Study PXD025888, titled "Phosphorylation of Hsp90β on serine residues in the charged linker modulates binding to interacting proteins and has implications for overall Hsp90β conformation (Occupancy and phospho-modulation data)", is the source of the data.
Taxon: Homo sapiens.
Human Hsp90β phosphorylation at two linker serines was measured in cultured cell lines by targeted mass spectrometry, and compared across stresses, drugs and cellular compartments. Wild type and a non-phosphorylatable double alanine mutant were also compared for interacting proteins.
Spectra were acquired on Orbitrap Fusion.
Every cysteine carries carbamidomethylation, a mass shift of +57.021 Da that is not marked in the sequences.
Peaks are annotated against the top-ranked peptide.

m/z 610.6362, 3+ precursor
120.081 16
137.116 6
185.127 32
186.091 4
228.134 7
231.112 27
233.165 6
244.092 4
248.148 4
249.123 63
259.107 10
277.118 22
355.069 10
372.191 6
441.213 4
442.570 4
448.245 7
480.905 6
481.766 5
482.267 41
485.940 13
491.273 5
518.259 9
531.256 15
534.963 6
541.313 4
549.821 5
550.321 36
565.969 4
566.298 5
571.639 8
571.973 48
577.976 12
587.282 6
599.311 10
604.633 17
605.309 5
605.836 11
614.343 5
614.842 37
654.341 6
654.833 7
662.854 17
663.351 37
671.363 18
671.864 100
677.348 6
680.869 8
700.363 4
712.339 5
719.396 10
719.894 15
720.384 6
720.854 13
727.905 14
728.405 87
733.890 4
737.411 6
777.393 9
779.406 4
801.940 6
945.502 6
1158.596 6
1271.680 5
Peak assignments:
- y1 +R(+10.01), 185.127
- y4 +FAD, 518.259
- y8++, 531.256
- y9++ +K(+8.01), 599.311
- y11++ +NE, 720.854
- y11+++, 480.905
- y12++ +L, 777.393
- b2 +EF, 277.118
- y5-H3PO4, 587.282
- y6-H3PO4, 700.363
- y8-H3PO4++, 482.267
- y9-H3PO4++, 550.321
- y10-H3PO4++, 614.842
- y11-H3PO4++, 671.864
- y11-NH3++, 712.339
- y12-H3PO4++, 728.405
- y13-H3PO4++, 801.940
- b2-H2O, 259.107
- b3-H2O, 372.191
- a2, 249.123
- prec-H3PO4+++, 577.976
- prec-H2O+++, 604.633
- internal-LN, 228.134
- internal-NE, 244.092
- imm F, 120.081
Peptide matches:
#1 EFLNEK(+8.01)PR(+10.01)LS(+79.97)FADR(+10.01), secure, 99%
Mods: a heavy SILAC label on K6, a heavy SILAC label on R8, phosphorylation on S10 and a heavy SILAC label on R14
Chemical formula: C59[13C]18H121N12[15N]10O26P
Theoretical neutral mass: 1828.8867 Da
Backbone bonds with an ion: 6 of 13
Protein's organism: Homo sapiens
Neutral mass: 1828.887 Da